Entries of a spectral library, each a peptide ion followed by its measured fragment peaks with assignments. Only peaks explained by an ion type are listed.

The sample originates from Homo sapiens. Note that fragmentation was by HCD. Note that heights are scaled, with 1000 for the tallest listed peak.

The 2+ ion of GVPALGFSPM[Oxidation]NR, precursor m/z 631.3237
120.081/100[F immonium] 129.103/234[a2] 141.103/364[internal-PA-CO] 169.098/830[internal-PA] 175.120/248[y1] 254.151/89[b3] 282.182/315[internal-PAL] 325.188/106[b4]
339.204/215[internal-PALG] 469.253/114[y4-CH4SO] 486.274/72[internal-PALGF] 521.279/159[y10-CH4SO++] 533.252/264[y4] 553.279/577[y10++] 556.284/121[y5-CH4SO] 620.286/369[y5]
703.356/138[y6-CH4SO] 760.377/715[y7-CH4SO] 767.352/278[y6] 824.376/1000[y7] 873.461/326[y8-CH4SO] 937.460/573[y8] 944.500/119[y9-CH4SO] 1008.494/254[y9]
1041.550/110[y10-CH4SO] 1105.552/89[y10]
ID confidence: 99%

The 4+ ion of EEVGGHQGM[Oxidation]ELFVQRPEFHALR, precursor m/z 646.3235
110.072/81[H immonium] 120.081/88[F immonium] 175.120/77[y1] 231.099/178[a2] 241.083/153[b2-H2O] 252.110/69[internal-GGH] 259.094/159[b2] 340.152/62[b3-H2O]
380.169/62[internal-GGHQ] 577.317/174[y9++] 626.852/429[y10++] 700.387/1000[y11++] 704.362/104[y17+++] 723.369/63[y18+++] 742.377/370[y19+++] 756.928/225[y12++]
775.400/341[y20+++] 776.341/69[b8-H2O] 821.451/175[y13++] 869.467/86[y7] 955.510/99[y16-CH4SO++] 987.509/96[y16++] 1052.414/193[b10-H2O]
ID confidence: 99%

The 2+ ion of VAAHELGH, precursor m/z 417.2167
156.077/751[y1] 171.113/467[b2] 181.108/87[internal-AH-CO] 195.088/50[y2-H2O] 209.103/297[internal-AH] 213.098/360[y2] 249.098/68[internal-HE-H2O] 267.109/176[internal-HE]
280.140/153[internal-AAH] 296.645/1000[y5++] 326.182/347[y3] 332.164/451[y6++] 338.145/280[internal-AHE] 351.213/83[a4] 362.183/146[internal-HEL-H2O] 367.682/471[y7++]
379.208/85[b4] 380.191/84[internal-HEL] 409.180/180[internal-AAHE] 437.215/432[y4-H2O] 451.231/119[internal-AHEL] 455.224/449[y4] 480.254/65[a5] 508.251/273[b5]
592.283/371[y5] 663.319/278[y6] 678.357/65[b7] 734.358/201[y7]
ID confidence: 98%

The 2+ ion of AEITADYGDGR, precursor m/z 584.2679
173.092/324[a2] 187.144/85[internal-IT-CO] 197.129/41[internal-IT-H2O] 201.087/643[b2] 215.139/172[internal-IT] 232.140/295[y2] 286.176/39[a3] 288.118/28[internal-TAD]
314.171/97[b3] 347.167/28[y3] 397.208/47[b4-H2O] 401.204/31[internal-ITAD] 404.189/132[y4] 415.219/72[b4] 468.248/29[b5-H2O] 475.219/31[y9-H2O++]
484.228/22[y9++] 567.253/470[y5] 682.279/420[y6] 753.315/577[y7] 836.352/28[y8-H2O] 854.363/1000[y8] 967.448/324[y9]
ID confidence: 99%